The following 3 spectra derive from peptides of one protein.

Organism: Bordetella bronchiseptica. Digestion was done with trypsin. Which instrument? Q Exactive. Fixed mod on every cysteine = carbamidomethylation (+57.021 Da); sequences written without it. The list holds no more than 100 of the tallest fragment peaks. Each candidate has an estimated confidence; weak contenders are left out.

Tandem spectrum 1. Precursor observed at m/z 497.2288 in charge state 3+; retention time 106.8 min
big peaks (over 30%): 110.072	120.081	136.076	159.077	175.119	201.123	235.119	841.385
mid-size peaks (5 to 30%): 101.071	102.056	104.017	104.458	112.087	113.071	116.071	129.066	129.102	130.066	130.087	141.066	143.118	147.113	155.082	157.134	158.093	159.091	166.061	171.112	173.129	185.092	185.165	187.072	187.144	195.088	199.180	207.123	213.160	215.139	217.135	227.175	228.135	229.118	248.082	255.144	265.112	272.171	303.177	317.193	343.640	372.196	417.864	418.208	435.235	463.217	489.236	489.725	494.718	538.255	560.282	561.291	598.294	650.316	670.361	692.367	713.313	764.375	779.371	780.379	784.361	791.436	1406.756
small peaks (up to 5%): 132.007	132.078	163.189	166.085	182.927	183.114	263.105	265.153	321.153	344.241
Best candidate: DALDPHGADYYPR
Est. probability: 99%
Alternative assignments: -
Fragment annotation: 110.07 is immonium H, 112.09 is immonium R-NH3, 136.08 is immonium Y, 158.09 is y(1)-NH3, 159.08 is a(2), 175.12 is y(1), 187.07 is b(2), 255.14 is y(2)-NH3, 272.17 is y(2), 418.21 is y(3)-NH3, 435.24 is y(3), 489.73 is y(8)(2+), 538.26 is y(9)(2+), 598.29 is y(4), 784.36 is y(6), 841.39 is y(7)

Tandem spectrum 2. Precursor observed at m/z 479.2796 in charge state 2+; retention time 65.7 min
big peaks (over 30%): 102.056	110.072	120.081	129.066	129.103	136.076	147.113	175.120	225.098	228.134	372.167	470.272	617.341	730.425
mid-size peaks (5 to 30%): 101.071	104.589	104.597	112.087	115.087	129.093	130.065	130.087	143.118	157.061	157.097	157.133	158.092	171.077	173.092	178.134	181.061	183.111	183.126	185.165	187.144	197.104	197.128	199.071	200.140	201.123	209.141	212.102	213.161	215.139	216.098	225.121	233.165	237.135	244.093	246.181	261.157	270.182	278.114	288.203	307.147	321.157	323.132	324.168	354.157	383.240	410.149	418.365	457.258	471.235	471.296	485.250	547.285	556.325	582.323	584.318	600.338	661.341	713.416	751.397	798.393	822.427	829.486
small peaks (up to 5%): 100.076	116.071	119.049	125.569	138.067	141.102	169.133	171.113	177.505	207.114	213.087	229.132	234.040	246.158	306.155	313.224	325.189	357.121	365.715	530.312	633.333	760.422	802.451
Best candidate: AGVLFSHVK
Est. probability: 99%
Alternative assignments: -
Fragment annotation: 101.07 is a(2), 110.07 is immonium H, 120.08 is immonium F, 129.07 is b(2), 129.10 is y(1)-H2O, 130.09 is y(1)-NH3, 147.11 is y(1), 200.14 is a(3), 228.13 is b(3), 246.18 is y(2), 270.18 is GVL internal, 306.16 is SHV-H2O internal, 324.17 is SHV internal, 354.16 is FSH-H2O internal, 365.72 is y(6)(2+), 372.17 is FSH internal, 383.24 is y(3), 470.27 is y(4), 471.24 is FSHV internal, 485.25 is LFSH internal, 617.34 is y(5), 730.43 is y(6), 829.49 is y(7)

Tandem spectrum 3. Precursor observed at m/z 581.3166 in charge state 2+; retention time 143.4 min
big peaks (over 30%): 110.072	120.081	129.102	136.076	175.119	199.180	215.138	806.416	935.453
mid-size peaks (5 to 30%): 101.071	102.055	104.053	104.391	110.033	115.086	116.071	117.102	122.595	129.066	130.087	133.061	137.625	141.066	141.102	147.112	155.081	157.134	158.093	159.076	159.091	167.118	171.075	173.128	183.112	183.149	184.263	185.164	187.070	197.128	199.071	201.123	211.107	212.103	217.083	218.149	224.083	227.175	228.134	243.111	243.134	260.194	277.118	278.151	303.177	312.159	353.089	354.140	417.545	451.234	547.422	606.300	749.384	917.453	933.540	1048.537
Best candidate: LLEGGQLFER
Est. probability: 99%
Alternative assignments: -
Fragment annotation: 101.07 is immonium Q, 102.06 is immonium E, 120.08 is immonium F, 158.09 is y(1)-NH3, 175.12 is y(1), 199.18 is a(2), 227.18 is b(2), 243.11 is GGQ internal, 451.23 is y(3), 749.38 is y(6), 806.42 is y(7), 917.45 is y(8)-H2O, 935.45 is y(8), 1048.54 is y(9)

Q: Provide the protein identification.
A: Oxygen-dependent coproporphyrinogen-III oxidase (hemF, Q7WL80).

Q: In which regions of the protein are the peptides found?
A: LLEGGQLFER (49-58), AGVLFSHVK (59-67), DALDPHGADYYPR (154-166).

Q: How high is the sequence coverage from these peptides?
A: In residues: 32 of 303, or 11%.